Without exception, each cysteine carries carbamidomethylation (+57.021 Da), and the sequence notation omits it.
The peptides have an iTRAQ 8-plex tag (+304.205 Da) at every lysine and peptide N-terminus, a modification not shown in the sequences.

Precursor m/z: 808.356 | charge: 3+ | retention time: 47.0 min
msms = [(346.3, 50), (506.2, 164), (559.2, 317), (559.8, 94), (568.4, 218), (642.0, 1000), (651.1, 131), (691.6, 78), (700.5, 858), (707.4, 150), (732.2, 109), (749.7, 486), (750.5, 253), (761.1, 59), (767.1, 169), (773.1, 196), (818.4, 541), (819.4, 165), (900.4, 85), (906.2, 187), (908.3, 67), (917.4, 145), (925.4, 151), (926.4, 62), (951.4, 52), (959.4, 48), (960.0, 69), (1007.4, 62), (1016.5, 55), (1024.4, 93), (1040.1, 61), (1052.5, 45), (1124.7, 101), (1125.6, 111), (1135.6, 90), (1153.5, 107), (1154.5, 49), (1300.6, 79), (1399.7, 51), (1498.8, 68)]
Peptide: SSDEPMTTYVVCNECGNR (prob. 90%)
Share of listed intensity explained: 15%
Bond coverage: 7 of 17
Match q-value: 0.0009
Protein: Transcription elongation factor A protein 2 (Tcea2, Q63799)
Protein positions: 278-295
Stretches of unproven order: S2-M6, Y9-E14, G16-N17
Fragment assignments:
346.3,y3
506.2,y4
732.2,y6-NH3
951.4,b6
959.4,b14++
1007.4,y17-H2O++
1016.5,y17++
1024.4,a7
1052.5,b7
1124.7,b17++
1135.6,b8-H2O
1153.5,b8
1154.5,b8 isotope

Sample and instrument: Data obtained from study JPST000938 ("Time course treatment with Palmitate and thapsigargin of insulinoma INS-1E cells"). Sample organism: Rattus rattus. Sample details: material: INS-1E insulinoma cells; strain: INS-1E. Proteolytic enzyme: trypsin. Acquisition: CID on LTQ Orbitrap Velos. Expect fragment mass errors of up to 0.5 m/z.